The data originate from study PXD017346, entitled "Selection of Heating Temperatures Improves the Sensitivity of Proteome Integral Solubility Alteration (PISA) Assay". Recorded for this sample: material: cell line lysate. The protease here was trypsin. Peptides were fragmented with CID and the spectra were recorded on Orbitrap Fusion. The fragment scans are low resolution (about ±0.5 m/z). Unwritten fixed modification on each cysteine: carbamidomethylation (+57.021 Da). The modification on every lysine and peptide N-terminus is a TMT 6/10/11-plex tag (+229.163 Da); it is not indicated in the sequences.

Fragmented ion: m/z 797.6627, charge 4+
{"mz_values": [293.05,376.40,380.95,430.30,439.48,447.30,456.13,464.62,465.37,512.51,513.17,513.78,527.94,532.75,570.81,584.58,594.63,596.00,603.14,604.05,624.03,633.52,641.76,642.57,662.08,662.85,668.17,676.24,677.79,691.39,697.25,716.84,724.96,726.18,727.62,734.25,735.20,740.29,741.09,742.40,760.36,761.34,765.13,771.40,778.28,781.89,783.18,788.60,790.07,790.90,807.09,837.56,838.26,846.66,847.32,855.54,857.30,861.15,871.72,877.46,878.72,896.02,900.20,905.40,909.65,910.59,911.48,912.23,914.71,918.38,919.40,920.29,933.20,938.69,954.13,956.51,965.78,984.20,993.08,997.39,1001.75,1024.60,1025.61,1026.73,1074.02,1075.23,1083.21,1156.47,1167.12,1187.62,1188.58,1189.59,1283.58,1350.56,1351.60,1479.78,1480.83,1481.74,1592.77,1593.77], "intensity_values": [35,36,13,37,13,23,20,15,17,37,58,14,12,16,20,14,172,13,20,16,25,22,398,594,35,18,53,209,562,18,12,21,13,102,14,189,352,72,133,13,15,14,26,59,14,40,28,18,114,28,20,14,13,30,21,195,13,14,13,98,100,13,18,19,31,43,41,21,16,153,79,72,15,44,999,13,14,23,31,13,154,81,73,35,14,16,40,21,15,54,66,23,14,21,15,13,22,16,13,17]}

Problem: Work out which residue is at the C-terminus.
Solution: Lysine [K].

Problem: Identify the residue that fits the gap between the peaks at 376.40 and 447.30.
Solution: gap=70.90; residue=alanine (A); residue mass=71.04

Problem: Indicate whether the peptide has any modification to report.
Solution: No, none.

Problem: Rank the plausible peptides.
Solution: ALNYSVFYYEIQNAPEQACHLAK (99%)

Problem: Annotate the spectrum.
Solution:
* 376.40 = y1
* 447.30 = y2
* 641.76 = y9²⁺
* 677.79 = y10²⁺
* 734.25 = y11²⁺
* 877.46 = b6
* 1024.60 = b7
* 1187.62 = b8
* 594.63 = b8²⁺
* 1350.56 = b9
* 676.24 = b9²⁺
* 918.38 = b13²⁺
* 430.30 = y2-NH3
* 726.18 = y11-NH3²⁺
* 1351.60 = b9+i

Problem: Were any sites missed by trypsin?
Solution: No missed sites.

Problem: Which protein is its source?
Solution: 14-3-3 protein gamma (YWHAG, P61981), residues 176 to 198.

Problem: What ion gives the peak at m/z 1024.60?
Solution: The ion b7 accounts for m/z 1024.60: the first 7 residues (ALNYSVF), charge 1+.

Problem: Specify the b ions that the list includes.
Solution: b6, b7, b8, b9 and b13.